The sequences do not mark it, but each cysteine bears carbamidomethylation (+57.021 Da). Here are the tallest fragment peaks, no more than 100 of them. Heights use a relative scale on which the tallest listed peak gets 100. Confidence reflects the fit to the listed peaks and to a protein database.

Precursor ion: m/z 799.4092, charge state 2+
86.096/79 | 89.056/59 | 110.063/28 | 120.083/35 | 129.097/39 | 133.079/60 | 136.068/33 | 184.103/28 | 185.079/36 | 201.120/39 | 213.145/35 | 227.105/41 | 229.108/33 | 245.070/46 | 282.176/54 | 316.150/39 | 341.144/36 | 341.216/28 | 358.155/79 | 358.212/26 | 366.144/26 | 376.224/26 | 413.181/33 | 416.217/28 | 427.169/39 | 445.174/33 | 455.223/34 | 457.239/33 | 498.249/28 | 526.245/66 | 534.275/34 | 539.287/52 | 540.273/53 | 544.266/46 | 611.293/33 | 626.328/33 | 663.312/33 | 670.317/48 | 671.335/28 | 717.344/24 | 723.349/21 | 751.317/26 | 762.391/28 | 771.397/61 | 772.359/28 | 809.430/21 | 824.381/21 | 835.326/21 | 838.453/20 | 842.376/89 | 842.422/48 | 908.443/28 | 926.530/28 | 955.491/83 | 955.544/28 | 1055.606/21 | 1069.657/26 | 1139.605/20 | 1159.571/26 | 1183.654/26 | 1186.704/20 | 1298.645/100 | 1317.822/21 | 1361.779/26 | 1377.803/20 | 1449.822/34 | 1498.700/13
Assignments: 376.224 is y4; 539.287 is y5 +Y; 670.317 is y6 +M; 842.422 is y8 +AT; 955.491 is y9 +I; 1298.645 is y12 +DEV; 544.266 is b5; 358.212 is y4-H2O; 526.245 is b5-H2O; 86.096 is immonium L/I
Top candidate: VSLDEVIATMYATGK
Chance of being right: 0.99
Bond coverage: 7 of 14
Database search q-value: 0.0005
Precursor neutral mass: 1596.804 Da

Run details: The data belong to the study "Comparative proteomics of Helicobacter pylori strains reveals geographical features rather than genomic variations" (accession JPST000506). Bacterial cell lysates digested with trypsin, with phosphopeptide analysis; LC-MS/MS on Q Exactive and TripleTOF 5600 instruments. The sample was digested using trypsin.